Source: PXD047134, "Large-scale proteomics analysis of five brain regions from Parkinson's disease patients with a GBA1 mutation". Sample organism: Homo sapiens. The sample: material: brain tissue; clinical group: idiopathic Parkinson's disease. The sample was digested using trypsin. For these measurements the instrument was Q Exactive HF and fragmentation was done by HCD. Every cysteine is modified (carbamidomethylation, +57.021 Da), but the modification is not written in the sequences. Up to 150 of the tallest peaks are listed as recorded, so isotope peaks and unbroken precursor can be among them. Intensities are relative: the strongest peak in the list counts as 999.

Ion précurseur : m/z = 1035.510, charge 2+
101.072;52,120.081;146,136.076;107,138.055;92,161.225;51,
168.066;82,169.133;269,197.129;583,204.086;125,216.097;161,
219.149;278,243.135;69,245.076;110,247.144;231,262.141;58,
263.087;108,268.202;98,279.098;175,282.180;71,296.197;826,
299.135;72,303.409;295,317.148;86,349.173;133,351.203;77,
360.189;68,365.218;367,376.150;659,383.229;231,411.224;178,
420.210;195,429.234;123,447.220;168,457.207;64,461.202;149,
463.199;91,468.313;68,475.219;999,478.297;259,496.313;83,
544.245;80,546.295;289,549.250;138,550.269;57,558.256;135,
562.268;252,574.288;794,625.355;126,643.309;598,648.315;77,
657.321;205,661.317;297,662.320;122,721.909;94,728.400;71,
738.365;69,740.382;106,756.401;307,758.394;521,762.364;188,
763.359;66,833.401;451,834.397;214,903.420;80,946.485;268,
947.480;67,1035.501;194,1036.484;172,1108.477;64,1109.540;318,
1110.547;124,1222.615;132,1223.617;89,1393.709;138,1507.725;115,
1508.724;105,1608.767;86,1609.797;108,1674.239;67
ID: FVSQTNGNLYIANVEASDK
Est. probability: 99%
Alternatives: none
Theoretical neutral mass: 2069.0065 Da
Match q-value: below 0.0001
From protein: Contactin-1 (CNTN1, Q12860)
Position in protein: 188-206
Order not fixed by the main ion series: F1-V2, S3-Q4, G7-N8, D18-K19
What each peak is: 101.07 imm. Q; 120.08 imm. F; 136.08 imm. Y; 219.15 a2; 247.14 b2; 262.14 y2; 299.14 internal-SQT-H2O; 317.15 internal-SQT; 349.17 y3; 420.21 y4; 549.25 y5; 648.32 y6; 762.36 y7; 833.40 y8; 903.42 y17-H2O(2+); 946.49 y9; 947.48 y9+i; 1109.54 y10; 1110.55 y10+i; 1222.62 y11; 1223.62 y11+i; 1393.71 y13; 1507.73 y14; 1508.72 y14+i; 1608.77 y15